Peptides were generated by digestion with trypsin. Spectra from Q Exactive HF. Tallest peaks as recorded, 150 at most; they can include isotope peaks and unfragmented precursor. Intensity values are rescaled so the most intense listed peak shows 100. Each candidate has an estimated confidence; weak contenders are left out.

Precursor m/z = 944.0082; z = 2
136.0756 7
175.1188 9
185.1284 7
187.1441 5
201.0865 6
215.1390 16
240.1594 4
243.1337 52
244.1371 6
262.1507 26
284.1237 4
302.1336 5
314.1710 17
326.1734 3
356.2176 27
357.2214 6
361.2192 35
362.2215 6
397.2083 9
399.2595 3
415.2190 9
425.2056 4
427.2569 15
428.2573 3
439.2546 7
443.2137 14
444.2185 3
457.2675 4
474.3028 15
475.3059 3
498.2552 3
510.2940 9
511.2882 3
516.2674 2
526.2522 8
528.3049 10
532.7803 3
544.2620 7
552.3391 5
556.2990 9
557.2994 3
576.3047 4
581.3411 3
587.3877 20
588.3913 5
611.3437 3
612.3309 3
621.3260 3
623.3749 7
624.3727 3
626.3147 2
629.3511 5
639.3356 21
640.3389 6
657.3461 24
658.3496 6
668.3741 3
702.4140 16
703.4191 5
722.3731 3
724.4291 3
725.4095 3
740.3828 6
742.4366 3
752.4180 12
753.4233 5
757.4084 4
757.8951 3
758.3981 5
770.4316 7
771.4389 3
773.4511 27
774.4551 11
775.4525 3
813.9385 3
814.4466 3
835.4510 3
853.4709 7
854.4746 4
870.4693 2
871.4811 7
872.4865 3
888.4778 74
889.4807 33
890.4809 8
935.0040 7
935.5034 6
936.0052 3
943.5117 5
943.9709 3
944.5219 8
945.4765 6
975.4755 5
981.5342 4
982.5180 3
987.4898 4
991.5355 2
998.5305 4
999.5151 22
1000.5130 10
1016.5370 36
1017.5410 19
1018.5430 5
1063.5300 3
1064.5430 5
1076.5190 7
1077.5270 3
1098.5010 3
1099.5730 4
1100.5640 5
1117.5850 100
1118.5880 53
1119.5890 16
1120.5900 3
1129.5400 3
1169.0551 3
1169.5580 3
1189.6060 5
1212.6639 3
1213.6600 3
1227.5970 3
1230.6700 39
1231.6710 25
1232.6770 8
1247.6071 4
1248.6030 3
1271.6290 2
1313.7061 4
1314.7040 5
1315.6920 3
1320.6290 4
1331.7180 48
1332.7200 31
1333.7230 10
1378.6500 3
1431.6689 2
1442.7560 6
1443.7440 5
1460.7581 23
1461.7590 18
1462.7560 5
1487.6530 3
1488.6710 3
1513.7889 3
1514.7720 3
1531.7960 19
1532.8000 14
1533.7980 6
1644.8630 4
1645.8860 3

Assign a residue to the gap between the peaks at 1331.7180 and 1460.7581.
The difference is 129.0401, which corresponds to glutamate (E), residue mass 129.0426.

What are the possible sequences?
* LEIAETLTQN(deam)ADLIVSR | 0.99

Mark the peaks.
y(10) (1117.5850); y(8) (888.4778); y(10) isotope (1118.5880); b(2) (243.1337); y(12) (1331.7180); y(11) (1230.6700); y(9) (1016.5370); y(3) (361.2192); y(8) isotope (889.4807); y(12) isotope (1332.7200); b(3) (356.2176); y(7) (773.4511); y(2) (262.1507); y(11) isotope (1231.6710); b(6) (657.3461); y(13) (1460.7581); y(9)-NH3 (999.5151); b(6)-H2O (639.3356); y(5) (587.3877); y(14) (1531.7960); y(9) isotope (1017.5410); y(13) isotope (1461.7590); int(EIA) (314.1710); y(6) (702.4140); a(2) (215.1390); y(10) 2nd isotope (1119.5890); y(4) (474.3028); b(4) (427.2569); int(EIAE) (443.2137); y(14) isotope (1532.8000); b(7)-H2O (752.4180); y(7) isotope (774.4551); y(9)-NH3 isotope (1000.5130); a(5) (528.3049); y(12) 2nd isotope (1333.7230); b(5) (556.2990); int(IAET) (415.2190); y(1) (175.1188); y(8) 2nd isotope (890.4809); y(11) 2nd isotope (1232.6770); b(8) (871.4811); b(7) (770.4316); b(8)-H2O (853.4709); int(IA) (185.1284); precursor-H2O++ (935.0040); b(2) isotope (244.1371); b(6) isotope (658.3496); y(13)-H2O (1442.7560); precursor-H2O++ isotope (935.5034); b(6)-H2O isotope (640.3389); y(14) 2nd isotope (1533.7980); y(3) isotope (362.2215); int(AE) (201.0865); b(3) isotope (357.2214); y(6) isotope (703.4191); y(13) 2nd isotope (1462.7560); b(7)-H2O isotope (753.4233); y(12)-H2O isotope (1314.7040); int(AET) (302.1336); y(5) isotope (588.3913); y(9) 2nd isotope (1018.5430); y(10)-NH3 (1100.5640); a(6) (629.3511); y(14)-NH3++ isotope (758.3981); y(9)-H2O (998.5305); y(12)-H2O (1313.7061); b(8)-H2O isotope (854.4746); y(10)-H2O (1099.5730); int(AET-H2O) (284.1237); a(7) (742.4366); b(8) isotope (872.4865); b(7) isotope (771.4389); y(13)-NH3++ (722.3731); y(14)-H2O (1513.7889); y(4) isotope (475.3059); y(11)-H2O isotope (1213.6600); y(15)-H2O++ isotope (814.4466); y(15)-H2O++ (813.9385); precursor-H2O++ 2nd isotope (936.0052); b(5) isotope (557.2994); a(4) (399.2595); y(14)-NH3 (1514.7720); y(10) 3rd isotope (1120.5900); b(4) isotope (428.2573); int(EIAE) isotope (444.2185); y(11)-H2O (1212.6639); y(14)-NH3++ (757.8951); b(9)-NH3 (982.5180); y(7) 2nd isotope (775.4525); y(8)-H2O (870.4693)